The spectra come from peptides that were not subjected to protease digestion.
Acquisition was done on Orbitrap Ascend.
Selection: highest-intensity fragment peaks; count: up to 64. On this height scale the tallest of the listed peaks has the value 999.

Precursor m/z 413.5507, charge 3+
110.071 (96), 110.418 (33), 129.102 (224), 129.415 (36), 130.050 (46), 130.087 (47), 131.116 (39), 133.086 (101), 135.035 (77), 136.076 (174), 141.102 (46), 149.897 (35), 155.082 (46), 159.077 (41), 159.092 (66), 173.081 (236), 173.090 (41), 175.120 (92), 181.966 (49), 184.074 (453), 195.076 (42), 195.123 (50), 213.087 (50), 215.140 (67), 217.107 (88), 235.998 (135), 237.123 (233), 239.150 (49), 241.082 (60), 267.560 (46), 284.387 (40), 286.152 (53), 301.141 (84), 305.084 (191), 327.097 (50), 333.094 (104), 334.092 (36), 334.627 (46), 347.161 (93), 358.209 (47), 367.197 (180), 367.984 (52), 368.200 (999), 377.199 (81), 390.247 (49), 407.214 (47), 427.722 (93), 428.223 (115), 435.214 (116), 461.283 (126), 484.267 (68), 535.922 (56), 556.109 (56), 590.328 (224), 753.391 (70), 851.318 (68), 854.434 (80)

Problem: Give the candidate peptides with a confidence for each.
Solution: {"EAALTYEASKR": "99%"}

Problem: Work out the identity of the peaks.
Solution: 590.328 (y5+) | 367.197 (b4-H2O+) | 136.076 (Imm-Y) | 461.283 (y4+) | 427.722 (y7++) | 175.120 (y1+) | 377.199 (y6++) | 854.434 (y7+) | 753.391 (y6+) | 484.267 (y8++) | 390.247 (y3+) | 173.090 (a2+)

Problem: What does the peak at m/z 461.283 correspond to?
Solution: The ion y4+ accounts for m/z 461.283: the last 4 residues (ASKR), charge 1+.

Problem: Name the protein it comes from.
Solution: Gamma-tubulin complex component 6 (TUBGCP6, Q96RT7), residues 284 to 294.

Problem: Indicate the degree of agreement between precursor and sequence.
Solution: Compared with the calculated m/z (413.5507), the error amounts to 0.0 ppm.